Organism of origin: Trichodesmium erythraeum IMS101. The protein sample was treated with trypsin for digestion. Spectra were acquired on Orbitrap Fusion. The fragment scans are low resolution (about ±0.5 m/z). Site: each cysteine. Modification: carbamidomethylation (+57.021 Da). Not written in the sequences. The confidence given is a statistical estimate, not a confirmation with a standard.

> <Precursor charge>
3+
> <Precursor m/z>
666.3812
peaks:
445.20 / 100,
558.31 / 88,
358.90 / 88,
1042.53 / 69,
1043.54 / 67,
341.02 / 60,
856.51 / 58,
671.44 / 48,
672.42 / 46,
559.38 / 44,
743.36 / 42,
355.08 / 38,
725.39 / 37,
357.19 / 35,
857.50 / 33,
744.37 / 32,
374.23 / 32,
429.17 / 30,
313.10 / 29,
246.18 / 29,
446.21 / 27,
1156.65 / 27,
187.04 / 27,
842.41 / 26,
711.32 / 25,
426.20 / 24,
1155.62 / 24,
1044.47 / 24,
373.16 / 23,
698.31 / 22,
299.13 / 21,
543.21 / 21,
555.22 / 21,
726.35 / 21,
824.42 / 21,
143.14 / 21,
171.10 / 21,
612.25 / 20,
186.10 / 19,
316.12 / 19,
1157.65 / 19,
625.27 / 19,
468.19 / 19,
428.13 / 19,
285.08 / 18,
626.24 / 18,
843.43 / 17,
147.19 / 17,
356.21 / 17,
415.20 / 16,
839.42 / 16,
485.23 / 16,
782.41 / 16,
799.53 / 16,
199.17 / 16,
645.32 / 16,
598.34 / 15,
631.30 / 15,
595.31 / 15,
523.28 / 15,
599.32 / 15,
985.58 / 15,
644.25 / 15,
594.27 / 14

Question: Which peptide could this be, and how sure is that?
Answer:
1. VASGLDSLVLGEGQILAQVK 99%

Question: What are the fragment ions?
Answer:
| m/z | ion |
|---|---|
| 143.14 | a2 |
| 147.19 | y1 |
| 171.10 | b2 |
| 246.18 | y2 |
| 357.19 | y3-NH3 |
| 374.23 | y3 |
| 428.13 | b5 |
| 445.20 | y4 |
| 446.21 | y4 iso1 |
| 543.21 | b6 |
| 558.31 | y5 |
| 559.38 | y5 iso1 |
| 612.25 | b7-H2O |
| 671.44 | y6 |
| 711.32 | b15-H2O(2+) |
| 725.39 | b8-H2O |
| 726.35 | b8-H2O iso1 |
| 743.36 | b8 |
| 782.41 | y7-NH3 |
| 799.53 | y7 |
| 824.42 | b9-H2O |
| 839.42 | y8-NH3 |
| 842.41 | b9 |
| 843.43 | b9 iso1 |
| 856.51 | y8 |
| 857.50 | y8 iso1 |
| 985.58 | y9 |
| 1042.53 | y10 |
| 1155.62 | y11 |

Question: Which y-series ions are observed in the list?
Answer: y1, y2, y3, y4, y5, y6, y7, y8, y9, y10 and y11.